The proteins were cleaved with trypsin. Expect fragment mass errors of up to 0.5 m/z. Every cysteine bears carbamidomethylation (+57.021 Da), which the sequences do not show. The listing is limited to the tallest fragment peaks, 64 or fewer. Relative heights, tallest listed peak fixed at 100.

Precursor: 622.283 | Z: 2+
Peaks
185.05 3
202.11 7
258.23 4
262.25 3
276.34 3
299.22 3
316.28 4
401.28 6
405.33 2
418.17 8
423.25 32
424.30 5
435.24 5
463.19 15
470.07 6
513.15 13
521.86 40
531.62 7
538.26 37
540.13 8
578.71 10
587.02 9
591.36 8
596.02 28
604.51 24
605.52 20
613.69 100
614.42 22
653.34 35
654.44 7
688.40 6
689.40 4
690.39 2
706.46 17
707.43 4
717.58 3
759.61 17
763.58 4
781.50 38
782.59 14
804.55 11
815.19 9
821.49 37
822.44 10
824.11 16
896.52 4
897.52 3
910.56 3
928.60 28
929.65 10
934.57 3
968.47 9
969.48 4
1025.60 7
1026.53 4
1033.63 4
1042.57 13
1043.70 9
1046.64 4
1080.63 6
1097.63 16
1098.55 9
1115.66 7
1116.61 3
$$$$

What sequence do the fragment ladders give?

For the precursor at m/z 622.283 in charge state 2+, the neutral mass is 1242.551 Da.

Series: y; read from: C-terminus; start: water plus a proton (19.018):
y2 276.34: +257.32 = possibly A + W, or C(+57.02) + P, or E + K/Q, or R + T (order not shown)
y3 423.25: +146.91 = F
y4 538.26: +115.01 = D
y5 653.34: +115.08 = D
y6 781.50: +128.16 = K/Q
y7 928.60: +147.10 = F
y8 1042.57: +113.97 = N
Remaining mass between the last y ion and MH+: 200.99 = possibly N + S (order not shown)

From a start of one proton (1.007), the b ions read from the N-terminal end:
b2 202.11: +201.10 = possibly N + S (order not shown)
b3 316.28: +114.17 = N
b4 463.19: +146.91 = F
b5 591.36: +128.17 = K/Q
b6 706.46: +115.10 = D
b7 821.49: +115.03 = D
b8 968.47: +146.98 = F
b9 1097.63: +129.16 = E
Step from the last b ion to MH+ less water: 127.92 = K/Q

Result: [201.10]NF(K/Q)DDFE(K/Q), incomplete where a mass is shown.

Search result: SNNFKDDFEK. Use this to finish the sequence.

201.10: SN, 201.075 by calculation
Calculated mass 1242.552 Da; observed 1242.551 Da.

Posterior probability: 0.99
Interpreted peaks: 613.69: parent-18(2+), 521.86: y8(2+), 781.50: y6, 538.26: y4, 821.49: b7, 653.34: y5, 423.25: y3, 928.60: y7, 706.46: b6, 1097.63: b9, 463.19: b4, 782.59: y6 13C, 1042.57: y8, 804.55: b7-17, 929.65: y7 13C, 822.44: b7 13C, 1098.55: b9 13C, 1043.70: y8 13C, 968.47: b8, 591.36: b5, 654.44: y5 13C, 1025.60: y8-17, 202.11: b2, 1080.63: b9-17, 688.40: b6-18, 435.24: a4, 424.30: y3 13C, 258.23: y2-18, 707.43: b6 13C, 1026.53: y8-17 13C, 316.28: b3, 763.58: y6-18, 969.48: b8 13C, 299.22: b3-17, 276.34: y2, 185.05: b2-17, 910.56: y7-18, 405.33: y3-18